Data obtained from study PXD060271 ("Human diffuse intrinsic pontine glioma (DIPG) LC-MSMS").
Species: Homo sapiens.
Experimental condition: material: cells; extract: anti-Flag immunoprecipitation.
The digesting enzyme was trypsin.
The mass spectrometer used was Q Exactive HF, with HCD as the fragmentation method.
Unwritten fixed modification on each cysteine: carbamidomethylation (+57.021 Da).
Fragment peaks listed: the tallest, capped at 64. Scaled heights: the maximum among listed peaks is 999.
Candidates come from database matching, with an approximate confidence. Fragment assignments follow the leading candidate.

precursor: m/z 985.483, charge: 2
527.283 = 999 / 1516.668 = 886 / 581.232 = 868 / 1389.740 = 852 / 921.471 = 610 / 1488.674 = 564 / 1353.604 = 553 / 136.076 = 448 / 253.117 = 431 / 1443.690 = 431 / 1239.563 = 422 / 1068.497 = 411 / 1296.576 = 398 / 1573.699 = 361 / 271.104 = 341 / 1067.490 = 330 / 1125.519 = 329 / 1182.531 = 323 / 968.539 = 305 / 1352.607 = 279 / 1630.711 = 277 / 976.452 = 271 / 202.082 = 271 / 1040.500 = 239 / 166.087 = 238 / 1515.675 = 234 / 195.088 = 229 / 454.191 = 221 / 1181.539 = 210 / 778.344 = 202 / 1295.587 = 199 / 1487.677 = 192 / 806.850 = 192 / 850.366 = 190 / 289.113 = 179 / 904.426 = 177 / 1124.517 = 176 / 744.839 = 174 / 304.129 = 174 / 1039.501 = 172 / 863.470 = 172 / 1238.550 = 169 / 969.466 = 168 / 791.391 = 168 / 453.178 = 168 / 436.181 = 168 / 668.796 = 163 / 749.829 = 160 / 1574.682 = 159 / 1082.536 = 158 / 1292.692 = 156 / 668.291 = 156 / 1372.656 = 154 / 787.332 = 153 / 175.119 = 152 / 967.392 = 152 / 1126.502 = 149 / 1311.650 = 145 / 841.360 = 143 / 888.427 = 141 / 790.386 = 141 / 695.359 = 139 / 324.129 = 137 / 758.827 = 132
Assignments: 527.28: y5, 969.47: y10, 1082.54: y11 +L, 1292.69: y13 +PI, 1389.74: y14 +P, 695.36: y14^2+, 195.09: b2 +HG, 324.13: b3 +E, 453.18: b4 +E, 581.23: b5 +Q, 888.43: b8 +PPI, 1372.66: b13, 1443.69: b14 +A, 790.39: b16-H2O^2+
Best hit: HGEEQPPILNADAAPGPEK [confident]
Modified residues: none; Theoretical neutral mass: 1968.9541 Da; Bond coverage: 9 of 18; Protein's organism: Homo sapiens; Observed mass: 1968.951 Da; Residues the ladder does not order: H1-G2, P7-I8, N10-A13, P15-K19